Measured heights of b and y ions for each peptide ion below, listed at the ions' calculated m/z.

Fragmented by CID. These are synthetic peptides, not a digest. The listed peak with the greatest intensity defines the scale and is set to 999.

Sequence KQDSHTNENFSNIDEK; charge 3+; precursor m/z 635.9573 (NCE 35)
196.095 : 2 <y3^2+>,
230.114 : 3 <b4^2+>,
257.161 : 29 <b2>,
276.155 : 317 <y2>,
298.643 : 34 <b5^2+>,
349.167 : 49 <b6^2+>,
353.174 : 14 <y6^2+>,
372.188 : 128 <b3>,
391.182 : 116 <y3>,
406.188 : 104 <b7^2+>,
426.709 : 21 <y7^2+>,
459.220 : 42 <b4>,
470.710 : 152 <b8^2+>,
483.730 : 16 <y8^2+>,
504.266 : 87 <y4>,
527.731 : 179 <b9^2+>,
548.251 : 39 <y9^2+>,
596.279 : 234 <b5>,
601.265 : 383 <b10^2+>,
605.273 : 145 <y10^2+>,
618.309 : 604 <y5>,
644.781 : 20 <b11^2+>,
655.797 : 73 <y11^2+>,
697.326 : 88 <b6>,
701.803 : 152 <b12^2+>,
705.341 : 605 <y6>,
724.326 : 89 <y12^2+>,
758.345 : 222 <b13^2+>,
767.842 : 242 <y13^2+>,
811.369 : 51 <b7>,
815.858 : 999 <b14^2+>,
825.356 : 230 <y14^2+>,
852.410 : 343 <y7>,
889.385 : 398 <y15^2+>,
940.412 : 42 <b8>,
966.453 : 286 <y8>,
1054.455 : 43 <b9>,
1095.495 : 128 <y9>,
1201.523 : 19 <b10>,
1209.538 : 86 <y10>,
1288.555 : 6 <b11>,
1310.586 : 31 <y11>,
1402.598 : 4 <b12>

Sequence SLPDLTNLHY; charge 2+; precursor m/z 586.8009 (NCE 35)
182.081 : 37 <y1>,
201.123 : 26 <b2>,
298.176 : 7 <b3>,
319.140 : 8 <y2>,
324.161 : 4 <y5^2+>,
380.703 : 1 <y6^2+>,
413.203 : 16 <b4>,
432.224 : 4 <y3>,
486.743 : 999 <y8^2+>,
496.264 : 178 <b9^2+>,
526.287 : 20 <b5>,
543.285 : 7 <y9^2+>,
546.267 : 22 <y4>,
627.335 : 9 <b6>,
647.315 : 29 <y5>,
741.378 : 6 <b7>,
760.399 : 7 <y6>,
854.462 : 2 <b8>,
875.426 : 37 <y7>,
972.479 : 132 <y8>,
991.521 : 40 <b9>

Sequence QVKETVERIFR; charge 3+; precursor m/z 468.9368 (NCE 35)
175.119 : 40 <y1>,
218.139 : 1 <y3^2+>,
228.134 : 10 <b2>,
243.140 : 2 <b4^2+>,
296.190 : 173 <y4^2+>,
322.187 : 17 <y2>,
343.198 : 6 <b6^2+>,
356.229 : 6 <b3>,
360.711 : 16 <y5^2+>,
407.719 : 16 <b7^2+>,
410.245 : 36 <y6^2+>,
435.271 : 47 <y3>,
460.769 : 308 <y7^2+>,
485.272 : 22 <b4>,
525.291 : 412 <y8^2+>,
589.338 : 999 <y9^2+>,
591.373 : 16 <y4>,
615.846 : 36 <b10^2+>,
638.872 : 74 <y10^2+>,
685.388 : 7 <b6>,
720.415 : 1 <y5>,
814.430 : 5 <b7>,
920.531 : 1 <y7>

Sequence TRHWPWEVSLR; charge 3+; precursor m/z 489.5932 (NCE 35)
175.119 : 50 <y1>,
188.121 : 3 <y3^2+>,
198.111 : 51 <b3^2+>,
237.655 : 21 <y4^2+>,
258.156 : 78 <b2>,
288.203 : 35 <y2>,
291.151 : 200 <b4^2+>,
302.177 : 8 <y5^2+>,
339.677 : 297 <b5^2+>,
375.235 : 291 <y3>,
395.215 : 412 <b3>,
395.216 : 412 <y6^2+>,
432.717 : 550 <b6^2+>,
443.743 : 999 <y7^2+>,
474.303 : 675 <y4>,
497.238 : 231 <b7^2+>,
536.782 : 366 <y8^2+>,
546.772 : 141 <b8^2+>,
581.294 : 977 <b4>,
603.346 : 890 <y5>,
605.312 : 84 <y9^2+>,
646.830 : 11 <b10^2+>,
678.347 : 13 <b5>,
683.362 : 17 <y10^2+>,
789.425 : 302 <y6>,
864.426 : 45 <b6>,
886.478 : 253 <y7>,
993.469 : 14 <b7>,
1072.557 : 6 <y8>

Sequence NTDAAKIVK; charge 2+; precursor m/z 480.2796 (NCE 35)
147.113 : 110 <y1>,
216.098 : 313 <b2>,
244.184 : 5 <y4^2+>,
246.181 : 114 <y2>,
301.151 : 4 <b6^2+>,
315.221 : 39 <y6^2+>,
331.125 : 52 <b3>,
359.265 : 137 <y3>,
372.734 : 139 <y7^2+>,
402.162 : 73 <b4>,
407.227 : 18 <b8^2+>,
423.258 : 528 <y8^2+>,
473.199 : 100 <b5>,
487.360 : 53 <y4>,
558.397 : 191 <y5>,
601.294 : 34 <b6>,
629.434 : 379 <y6>,
714.378 : 114 <b7>,
744.461 : 999 <y7>,
813.446 : 346 <b8>,
845.509 : 44 <y8>

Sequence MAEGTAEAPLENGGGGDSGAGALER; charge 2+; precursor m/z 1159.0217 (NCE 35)
332.127 : 5 <b3>,
389.149 : 3 <b4>,
417.246 : 19 <y3>,
488.283 : 23 <y4>,
490.197 : 15 <b5>,
523.747 : 13 <y12^2+>,
545.304 : 57 <y5>,
552.257 : 2 <y13^2+>,
561.234 : 22 <b6>,
609.279 : 5 <y14^2+>,
616.341 : 19 <y6>,
673.363 : 65 <y7>,
673.800 : 65 <y15^2+>,
690.276 : 57 <b7>,
730.342 : 2 <y16^2+>,
760.395 : 143 <y8>,
761.313 : 179 <b8>,
778.869 : 19 <y17^2+>,
814.387 : 39 <y18^2+>,
858.366 : 12 <b9>,
875.422 : 34 <y9>,
878.908 : 1 <y19^2+>,
914.427 : 14 <y20^2+>,
932.443 : 55 <y10>,
964.951 : 28 <y21^2+>,
971.450 : 55 <b10>,
989.465 : 55 <y11>,
993.462 : 75 <y22^2+>,
1046.486 : 64 <y12>,
1057.983 : 49 <y23^2+>,
1093.501 : 20 <y24^2+>,
1100.493 : 69 <b11>,
1103.508 : 173 <y13>,
1214.536 : 32 <b12>,
1217.551 : 228 <y14>,
1271.557 : 16 <b13>,
1328.579 : 38 <b14>,
1346.593 : 117 <y15>,
1385.600 : 17 <b15>,
1442.622 : 14 <b16>,
1459.677 : 26 <y16>,
1556.730 : 999 <y17>,
1557.649 : 421 <b17>,
1627.767 : 362 <y18>,
1644.681 : 9 <b18>,
1701.702 : 9 <b19>,
1756.810 : 109 <y19>,
1772.739 : 29 <b20>,
1827.847 : 45 <y20>,
1829.761 : 8 <b21>,
1900.798 : 22 <b22>,
1928.894 : 7 <y21>,
1985.916 : 1 <y22>

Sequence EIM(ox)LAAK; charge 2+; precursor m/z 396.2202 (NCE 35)
147.113 : 242 <y1>,
218.150 : 999 <y2>,
243.134 : 39 <b2>,
275.157 : 152 <y5^2+>,
289.187 : 821 <y3>,
331.699 : 6 <y6^2+>,
390.169 : 2 <b3>,
402.271 : 532 <y4>,
503.253 : 3 <b4>,
549.307 : 247 <y5>,
574.291 : 9 <b5>,
645.328 : 12 <b6>,
662.391 : 1 <y6>

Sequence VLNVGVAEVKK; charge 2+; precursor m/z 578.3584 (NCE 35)
213.160 : 84 <b2>,
275.208 : 43 <y2>,
287.682 : 1 <y5^2+>,
327.203 : 294 <b3>,
337.216 : 4 <y6^2+>,
365.727 : 5 <y7^2+>,
374.276 : 106 <y3>,
415.261 : 19 <y8^2+>,
426.271 : 103 <b4>,
483.293 : 31 <b5>,
503.319 : 70 <y4>,
505.306 : 1 <b10^2+>,
528.824 : 5 <y10^2+>,
574.356 : 1 <y5>,
582.361 : 17 <b6>,
653.398 : 20 <b7>,
673.424 : 131 <y6>,
730.446 : 999 <y7>,
782.441 : 40 <b8>,
829.514 : 254 <y8>,
881.509 : 48 <b9>,
943.557 : 506 <y9>,
1009.604 : 20 <b10>,
1056.641 : 13 <y10>

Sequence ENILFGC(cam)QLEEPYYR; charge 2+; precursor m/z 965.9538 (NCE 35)
338.182 : 44 <y2>,
357.177 : 51 <b3>,
470.261 : 52 <b4>,
485.237 : 3 <y7^2+>,
501.246 : 11 <y3>,
549.267 : 2 <y8^2+>,
598.298 : 999 <y4>,
617.329 : 83 <b5>,
629.282 : 4 <y9^2+>,
674.351 : 21 <b6>,
727.341 : 401 <y5>,
731.327 : 37 <y11^2+>,
787.869 : 97 <y12^2+>,
834.381 : 29 <b7>,
844.411 : 49 <y13^2+>,
856.384 : 190 <y6>,
969.468 : 5 <y7>,
1075.524 : 78 <b9>,
1097.526 : 93 <y8>,
1204.567 : 208 <b10>,
1257.557 : 60 <y9>,
1314.578 : 414 <y10>,
1333.609 : 381 <b11>,
1461.647 : 255 <y11>,
1574.731 : 48 <y12>,
1593.725 : 21 <b13>,
1687.815 : 4 <y13>,
1756.789 : 37 <b14>

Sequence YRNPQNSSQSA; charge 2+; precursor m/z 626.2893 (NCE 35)
177.087 : 16 <y2>,
305.146 : 127 <y3>,
320.172 : 269 <b2>,
392.178 : 171 <y4>,
434.215 : 513 <b3>,
474.220 : 137 <b8^2+>,
479.210 : 117 <y5>,
538.249 : 999 <b9^2+>,
544.758 : 33 <y10^2+>,
581.765 : 951 <b10^2+>,
593.253 : 154 <y6>,
659.326 : 446 <b5>,
773.369 : 678 <b6>,
818.364 : 356 <y8>,
860.401 : 400 <b7>,
932.407 : 257 <y9>,
947.433 : 276 <b8>,
1075.492 : 204 <b9>

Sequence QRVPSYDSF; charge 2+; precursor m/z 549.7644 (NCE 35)
166.086 : 147 <y1>,
241.148 : 2 <b4^2+>,
253.118 : 327 <y2>,
285.167 : 150 <b2>,
366.195 : 57 <b6^2+>,
368.145 : 130 <y3>,
384.235 : 536 <b3>,
423.709 : 112 <b7^2+>,
467.225 : 999 <b8^2+>,
481.288 : 32 <b4>,
485.735 : 10 <y8^2+>,
531.209 : 324 <y4>,
568.320 : 129 <b5>,
618.241 : 27 <y5>,
715.293 : 606 <y6>,
731.383 : 335 <b6>,
814.362 : 134 <y7>,
846.410 : 451 <b7>,
933.442 : 319 <b8>,
970.463 : 5 <y8>

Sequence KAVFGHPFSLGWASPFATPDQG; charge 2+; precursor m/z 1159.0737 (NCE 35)
416.178 : 490 <y4>,
446.276 : 29 <b4>,
503.298 : 32 <b5>,
517.225 : 218 <y5>,
571.311 : 27 <b11^2+>,
588.262 : 52 <y6>,
640.357 : 322 <b6>,
664.351 : 13 <b12^2+>,
735.331 : 29 <y7>,
737.409 : 31 <b7>,
743.385 : 96 <b14^2+>,
832.384 : 645 <y8>,
865.446 : 61 <b16^2+>,
884.478 : 183 <b8>,
900.965 : 327 <b17^2+>,
919.416 : 347 <y9>,
936.439 : 87 <y18^2+>,
951.489 : 821 <b18^2+>,
971.510 : 162 <b9>,
990.453 : 185 <y10>,
1000.015 : 46 <b19^2+>,
1057.528 : 654 <b20^2+>,
1059.508 : 37 <y20^2+>,
1084.594 : 618 <b10>,
1095.026 : 182 <y21^2+>,
1121.558 : 564 <b21^2+>,
1141.615 : 415 <b11>,
1176.532 : 33 <y11>,
1233.553 : 151 <y12>,
1327.695 : 326 <b12>,
1346.638 : 55 <y13>,
1398.732 : 730 <b13>,
1433.670 : 53 <y14>,
1485.764 : 999 <b14>,
1580.738 : 16 <y15>,
1582.817 : 27 <b15>,
1677.791 : 280 <y16>,
1729.885 : 278 <b16>,
1800.922 : 451 <b17>,
1814.850 : 23 <y17>,
1871.871 : 36 <y18>,
1901.970 : 767 <b18>,
1999.022 : 3 <b19>

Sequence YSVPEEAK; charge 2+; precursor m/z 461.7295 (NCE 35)
147.113 : 4 <y1>,
218.150 : 31 <y2>,
251.103 : 193 <b2>,
287.148 : 44 <y5^2+>,
336.682 : 86 <y6^2+>,
347.193 : 8 <y3>,
350.171 : 57 <b3>,
380.198 : 1 <y7^2+>,
447.224 : 4 <b4>,
476.235 : 8 <y4>,
573.288 : 999 <y5>,
576.266 : 4 <b5>,
672.356 : 429 <y6>,
705.309 : 26 <b6>,
759.388 : 85 <y7>,
776.346 : 4 <b7>

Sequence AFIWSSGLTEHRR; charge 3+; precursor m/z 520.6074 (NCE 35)
166.114 : 1 <y2^2+>,
175.119 : 9 <y1>,
219.113 : 199 <b2>,
234.643 : 5 <y3^2+>,
299.164 : 2 <y4^2+>,
331.220 : 3 <y2>,
332.197 : 104 <b3>,
349.688 : 6 <y5^2+>,
406.230 : 7 <y6^2+>,
434.741 : 22 <y7^2+>,
468.279 : 11 <y3>,
478.257 : 64 <y8^2+>,
518.276 : 1 <b4>,
597.322 : 1 <y4>,
605.308 : 22 <b5>,
614.813 : 519 <y10^2+>,
615.301 : 464 <b11^2+>,
671.355 : 999 <y11^2+>,
692.340 : 3 <b6>,
693.352 : 3 <b12^2+>,
698.369 : 3 <y5>,
744.889 : 15 <y12^2+>,
749.362 : 3 <b7>,
811.453 : 2 <y6>,
862.446 : 1 <b8>,
868.475 : 7 <y7>,
955.507 : 1 <y8>,
1092.536 : 1 <b10>